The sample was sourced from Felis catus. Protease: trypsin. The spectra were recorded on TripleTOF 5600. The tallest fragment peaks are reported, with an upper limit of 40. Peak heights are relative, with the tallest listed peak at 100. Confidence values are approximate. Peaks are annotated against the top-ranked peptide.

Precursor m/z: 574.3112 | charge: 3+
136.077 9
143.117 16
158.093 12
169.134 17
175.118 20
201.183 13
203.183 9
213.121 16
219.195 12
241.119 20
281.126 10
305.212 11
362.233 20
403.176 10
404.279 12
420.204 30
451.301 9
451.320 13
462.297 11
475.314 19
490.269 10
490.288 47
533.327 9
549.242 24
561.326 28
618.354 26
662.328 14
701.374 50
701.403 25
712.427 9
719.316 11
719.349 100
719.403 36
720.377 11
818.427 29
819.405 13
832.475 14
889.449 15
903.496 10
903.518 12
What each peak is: y1+ = 175.118; y4+ = 420.204; y5+ = 549.242; y6+ = 662.328; y7+ = 719.349; y8+ = 818.427; y9+ = 889.449; b1+ = 362.233; b2+ = 490.288; b3+ = 561.326; b4+ = 618.354; b5+ = 719.403; b6+ = 832.475; b7+ = 903.518; y1-NH3+ = 158.093; y4-NH3+ = 403.176; a2+ = 462.297; a3+ = 533.327; intact tag = 305.212
Sequence: (itraq8)-GQAGTLAVGIEGGMR
Match probability: 0.99
Chemical formula: C65[13C]7H125N22[15N]O23S
Theoretical neutral mass: 1719.9245 Da
Explained intensity: 60%
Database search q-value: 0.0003
Protein match: Mannosidase alpha class 2C member 1 (MAN2C1, A0ABI7ZXG2)
Location: 669-683
Taxon: Felis catus
Stretches of unproven order: G12-M14